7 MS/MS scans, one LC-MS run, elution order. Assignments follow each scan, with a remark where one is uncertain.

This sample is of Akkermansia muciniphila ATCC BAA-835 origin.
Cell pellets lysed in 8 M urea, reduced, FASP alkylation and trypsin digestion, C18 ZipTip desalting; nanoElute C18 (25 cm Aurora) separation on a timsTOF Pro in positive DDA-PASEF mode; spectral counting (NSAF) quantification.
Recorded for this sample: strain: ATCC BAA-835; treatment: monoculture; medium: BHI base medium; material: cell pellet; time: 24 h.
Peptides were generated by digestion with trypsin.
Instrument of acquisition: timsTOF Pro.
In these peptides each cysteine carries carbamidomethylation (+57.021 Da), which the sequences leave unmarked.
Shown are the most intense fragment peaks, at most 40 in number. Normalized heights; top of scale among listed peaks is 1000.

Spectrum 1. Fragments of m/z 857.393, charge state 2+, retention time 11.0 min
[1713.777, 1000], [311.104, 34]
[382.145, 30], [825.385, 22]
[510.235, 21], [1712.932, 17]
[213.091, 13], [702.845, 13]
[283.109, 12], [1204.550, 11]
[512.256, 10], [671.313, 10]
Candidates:
1) M(+15.99)YAKPETMNAGDLEK - 0.60
Fragment ions: 1713.78 parent | 311.10 b2 | 382.15 b3 | 510.24 b4 | 283.11 a2 | 1204.55 y11

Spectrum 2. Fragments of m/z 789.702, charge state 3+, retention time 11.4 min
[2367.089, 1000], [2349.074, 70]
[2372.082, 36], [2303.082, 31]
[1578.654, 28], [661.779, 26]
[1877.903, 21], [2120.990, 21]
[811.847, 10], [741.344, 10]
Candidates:
1) M(+15.99)VNEGHEVGNHTWNHVYLSK - 0.60
Fragment ions: 2367.09 parent | 1877.90 y16 | 2120.99 y18

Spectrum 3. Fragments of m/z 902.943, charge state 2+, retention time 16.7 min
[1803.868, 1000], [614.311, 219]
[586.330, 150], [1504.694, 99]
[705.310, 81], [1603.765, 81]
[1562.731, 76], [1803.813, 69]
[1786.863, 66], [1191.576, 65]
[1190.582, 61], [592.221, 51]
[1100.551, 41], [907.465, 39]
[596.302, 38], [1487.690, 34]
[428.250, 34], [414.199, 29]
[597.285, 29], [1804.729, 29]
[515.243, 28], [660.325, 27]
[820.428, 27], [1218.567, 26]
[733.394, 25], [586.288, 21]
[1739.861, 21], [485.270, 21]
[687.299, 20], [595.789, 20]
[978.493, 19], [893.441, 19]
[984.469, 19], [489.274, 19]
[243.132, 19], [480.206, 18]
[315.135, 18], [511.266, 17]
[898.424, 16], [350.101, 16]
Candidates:
1) SLVQGEPDASSFPSGGLR as its M+1 isotope - 0.90
Elemental formula: C77H122N22O28 | Theoretical neutral mass: 1802.8799 Da | Cleavages seen: 11 of 17 | Residues the ladder does not order: S1-L2, P7-D8, S14-R18
Fragment ions: 614.31 b6 | 586.33 y6 | 1504.69 y15 | 1603.77 y16 | 1191.58 y12 iso1 | 1190.58 y12 | 907.47 y9 | 596.30 b6-H2O | 1487.69 y15-NH3 | 428.25 b4 | 414.20 internal VQGE | 597.29 b6-NH3 | 660.33 y13++ | 820.43 y8 | 1218.57 b12 | 733.39 y7 | 485.27 b5 | 595.79 y12++ | 978.49 y10 | 893.44 parent-H2O++ | 984.47 b10 | 489.27 y5

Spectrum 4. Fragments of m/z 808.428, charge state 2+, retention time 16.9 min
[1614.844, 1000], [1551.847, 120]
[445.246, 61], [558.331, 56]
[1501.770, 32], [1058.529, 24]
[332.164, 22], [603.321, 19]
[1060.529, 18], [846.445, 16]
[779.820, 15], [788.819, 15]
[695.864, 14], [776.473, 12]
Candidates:
1) IM(+15.99)ALIPDKDWNGVK - 0.90
Elemental formula: C73H118N18O21S | Theoretical neutral mass: 1614.8440 Da | Cleavages seen: 5 of 13 | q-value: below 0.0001 | Residues the ladder does not order: I1-A3, P6-D7, K8-D9, W10-K14
Fragment ions: 445.25 b4 | 558.33 b5 | 1058.53 y9 | 332.16 b3 | 603.32 y5 | 846.45 y7

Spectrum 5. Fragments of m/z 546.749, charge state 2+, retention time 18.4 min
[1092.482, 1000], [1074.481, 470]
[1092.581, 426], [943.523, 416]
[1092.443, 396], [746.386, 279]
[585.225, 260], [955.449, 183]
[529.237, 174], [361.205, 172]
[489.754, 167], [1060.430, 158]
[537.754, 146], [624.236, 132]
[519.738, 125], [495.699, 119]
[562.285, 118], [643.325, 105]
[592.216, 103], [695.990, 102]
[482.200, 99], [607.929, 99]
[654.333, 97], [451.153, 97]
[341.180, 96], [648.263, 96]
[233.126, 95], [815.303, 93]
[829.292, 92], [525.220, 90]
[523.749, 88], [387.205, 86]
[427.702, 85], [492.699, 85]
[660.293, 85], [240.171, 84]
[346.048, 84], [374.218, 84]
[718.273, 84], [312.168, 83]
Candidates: unassigned

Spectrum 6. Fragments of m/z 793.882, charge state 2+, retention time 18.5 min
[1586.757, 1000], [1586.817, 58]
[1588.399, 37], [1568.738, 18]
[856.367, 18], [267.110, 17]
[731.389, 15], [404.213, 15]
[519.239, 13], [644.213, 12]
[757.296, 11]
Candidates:
1) HEMMDLVLVDGEAK - 0.90
Elemental formula: C67H111N17O23S2 | Theoretical neutral mass: 1585.7480 Da | Cleavages seen: 6 of 13 | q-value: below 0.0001 | Residues the ladder does not order: H1-E2, M3-D5, L8-V9, G11-K14
Fragment ions: 1586.76 parent | 856.37 b7 | 267.11 b2 | 731.39 y7 | 404.21 y4 | 519.24 y5 | 644.21 b5 | 757.30 b6

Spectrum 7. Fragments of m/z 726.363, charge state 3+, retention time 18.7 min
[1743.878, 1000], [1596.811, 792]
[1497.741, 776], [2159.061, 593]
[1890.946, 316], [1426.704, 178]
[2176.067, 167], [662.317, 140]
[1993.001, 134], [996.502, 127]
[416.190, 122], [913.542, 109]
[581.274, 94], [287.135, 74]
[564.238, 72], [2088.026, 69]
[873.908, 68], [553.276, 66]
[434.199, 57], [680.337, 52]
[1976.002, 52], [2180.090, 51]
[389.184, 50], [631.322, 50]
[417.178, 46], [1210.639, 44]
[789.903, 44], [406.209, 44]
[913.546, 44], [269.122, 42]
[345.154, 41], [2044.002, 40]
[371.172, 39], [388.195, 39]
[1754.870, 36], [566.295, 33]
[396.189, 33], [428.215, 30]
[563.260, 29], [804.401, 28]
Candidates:
1) ANTFFVADTCHPQTISVIR - 0.90
Elemental formula: C96H149N27O29S | Theoretical neutral mass: 2176.0735 Da | Cleavages seen: 8 of 18 | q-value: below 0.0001 | Residues the ladder does not order: A1-N2, D8-T9, C10-H11, P12-R19
Fragment ions: 1743.88 y15 | 1596.81 y14 | 1497.74 y13 | 1890.95 y16 | 1426.70 y12 | 996.50 y17++ | 416.19 b4-H2O | 581.27 b5 | 287.14 b3 | 564.24 b5-NH3 | 2088.03 y18-H2O | 553.28 a5 | 434.20 b4 | 680.34 b6 | 417.18 b4-NH3 | 1210.64 y10 | 789.90 y14-H2O++ | 406.21 a4 | 913.55 y8 | 269.12 b3-H2O | 396.19 internal TFF | 563.26 b5-H2O